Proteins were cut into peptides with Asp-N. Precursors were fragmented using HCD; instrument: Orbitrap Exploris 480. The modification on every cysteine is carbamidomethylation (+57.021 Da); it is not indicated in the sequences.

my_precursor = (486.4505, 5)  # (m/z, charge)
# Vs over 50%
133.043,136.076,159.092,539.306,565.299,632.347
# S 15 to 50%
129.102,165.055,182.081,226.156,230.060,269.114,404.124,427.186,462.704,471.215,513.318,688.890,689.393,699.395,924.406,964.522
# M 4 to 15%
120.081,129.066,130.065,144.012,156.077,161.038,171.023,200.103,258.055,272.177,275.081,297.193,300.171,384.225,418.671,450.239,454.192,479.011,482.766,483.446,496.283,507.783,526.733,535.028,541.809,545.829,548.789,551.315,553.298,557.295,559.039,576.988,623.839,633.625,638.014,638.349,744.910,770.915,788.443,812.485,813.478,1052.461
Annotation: 182.081 = y(1); 269.114 = y(2); 565.299 = y(5); 964.522 = y(8); 482.766 = y(8)²⁺; 539.306 = y(9)²⁺; 632.347 = y(10)²⁺; 688.890 = y(11)²⁺; 788.443 = y(13)²⁺; 638.014 = y(16)³⁺; 275.081 = b(2); 404.124 = b(3); 427.186 = b(7)²⁺; 924.406 = b(8); 462.704 = b(8)²⁺; 1052.461 = b(9); 526.733 = b(9)²⁺; 450.239 = y(4)-H2O; 623.839 = y(10)-NH3²⁺; 258.055 = b(2)-NH3; 418.671 = b(7)-NH3²⁺; 454.192 = b(8)-NH3²⁺; 133.043 = a(1); 200.103 = internal-AQ; 226.156 = internal-PK; 272.177 = internal-LW-CO; 297.193 = internal-PKA; 300.171 = internal-LW; 384.225 = internal-PKAS; 513.318 = internal-LKRD; 136.076 = Imm-Y; 159.092 = Imm-W; 638.349 = y(16)³⁺ isotope; 689.393 = y(11)²⁺ isotope
Candidate peptides:
1. CNEIHAQAQLWLKRDPKASY, probability 0.99
Mods: only the fixed ones; Monoisotopic mass: 2427.2117 Da; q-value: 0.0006; Observed mass: 2427.216 Da; Stretches of unproven order: C1-N2, H5-Q7, K13-D15, P16-A18